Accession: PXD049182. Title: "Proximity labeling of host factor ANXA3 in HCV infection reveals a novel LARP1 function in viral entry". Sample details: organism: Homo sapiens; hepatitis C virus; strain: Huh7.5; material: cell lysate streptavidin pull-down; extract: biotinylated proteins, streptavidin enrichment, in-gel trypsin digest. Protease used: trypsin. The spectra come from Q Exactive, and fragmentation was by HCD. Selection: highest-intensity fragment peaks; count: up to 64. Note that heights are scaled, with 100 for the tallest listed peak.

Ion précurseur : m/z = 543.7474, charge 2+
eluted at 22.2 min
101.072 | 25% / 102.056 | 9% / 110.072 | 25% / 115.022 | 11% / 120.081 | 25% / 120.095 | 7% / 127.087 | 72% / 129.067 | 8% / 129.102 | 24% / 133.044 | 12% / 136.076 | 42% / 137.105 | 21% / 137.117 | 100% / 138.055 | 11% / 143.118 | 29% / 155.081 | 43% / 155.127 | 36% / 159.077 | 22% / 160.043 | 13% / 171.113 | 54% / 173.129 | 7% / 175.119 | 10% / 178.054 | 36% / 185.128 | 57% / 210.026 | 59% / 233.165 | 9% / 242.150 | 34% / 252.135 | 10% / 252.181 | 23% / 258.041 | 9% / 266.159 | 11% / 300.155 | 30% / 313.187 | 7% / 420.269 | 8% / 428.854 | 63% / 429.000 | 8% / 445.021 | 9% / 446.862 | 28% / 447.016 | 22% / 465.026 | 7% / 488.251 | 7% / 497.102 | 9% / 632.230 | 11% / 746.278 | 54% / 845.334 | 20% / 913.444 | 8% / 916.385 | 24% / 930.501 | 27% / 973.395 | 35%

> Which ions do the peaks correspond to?
y1 +R(+10) 185.128 | y2 +D 300.155 | y5 +C(cam)GD 632.230 | y6 +N 746.278 | y8 +AV 916.385 | b2 +IG 171.113 | b3 +A 242.150 | a2 143.118 | Imm-C(cam) 133.044

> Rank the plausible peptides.
IGAVNC(cam)GDDR(+10) [high, 99%]

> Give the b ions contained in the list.
b2 and b3.

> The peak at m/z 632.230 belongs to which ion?
m/z 632.230 is labelled y5, which refers to the last 5 residues (CGDDR), charge 1+.

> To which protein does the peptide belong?
DnaJ homolog subfamily C member 10 (DNAJC10, Q8IXB1, Homo sapiens), residues 181 to 190.

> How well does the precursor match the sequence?
Calculated m/z 543.7472 implies an error of +0.3 ppm.